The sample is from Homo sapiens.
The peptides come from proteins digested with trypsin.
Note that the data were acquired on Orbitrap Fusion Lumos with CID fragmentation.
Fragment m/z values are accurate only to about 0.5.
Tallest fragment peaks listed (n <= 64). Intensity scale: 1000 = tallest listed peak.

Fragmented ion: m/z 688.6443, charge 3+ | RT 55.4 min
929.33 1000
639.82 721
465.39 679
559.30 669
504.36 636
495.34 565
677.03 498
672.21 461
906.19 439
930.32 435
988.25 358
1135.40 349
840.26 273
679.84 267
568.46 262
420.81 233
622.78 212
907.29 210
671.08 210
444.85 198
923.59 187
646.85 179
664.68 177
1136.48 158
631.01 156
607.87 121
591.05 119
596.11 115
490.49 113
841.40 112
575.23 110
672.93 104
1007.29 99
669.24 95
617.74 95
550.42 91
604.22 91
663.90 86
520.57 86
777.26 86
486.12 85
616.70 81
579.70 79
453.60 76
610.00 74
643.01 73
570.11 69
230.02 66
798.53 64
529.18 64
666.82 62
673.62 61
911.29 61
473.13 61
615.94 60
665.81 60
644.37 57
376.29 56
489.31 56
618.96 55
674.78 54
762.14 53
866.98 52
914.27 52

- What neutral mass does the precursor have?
  Take the m/z, subtract 1.00728, multiply what remains by 3, and you get 2062.911 Da.

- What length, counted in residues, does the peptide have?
  Length: 16 residues.

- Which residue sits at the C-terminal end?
  Residue: alanine (A).

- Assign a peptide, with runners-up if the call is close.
  (tmt)-ESEDSETQPFDTHLEA
ID confidence: 0.99
Close rivals: -

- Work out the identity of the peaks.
  y5 = 570.11 | y8 = 929.33 | y8²⁺ = 465.39 | y9²⁺ = 529.18 | y10²⁺ = 579.70 | y11²⁺ = 644.37 | b3 = 575.23 | b5 = 777.26 | b6 = 906.19 | b7 = 1007.29 | b7²⁺ = 504.36 | b8 = 1135.40 | b8²⁺ = 568.46 | b9²⁺ = 616.70 | b12²⁺ = 798.53 | b13²⁺ = 866.98 | b14²⁺ = 923.59 | b15²⁺ = 988.25 | y8-H2O = 911.29 | b4-H2O = 672.21 | b8-H2O²⁺ = 559.30 | b9-H2O²⁺ = 607.87 | b6 13C = 907.29 | y8 13C = 930.32 | b8 13C = 1136.48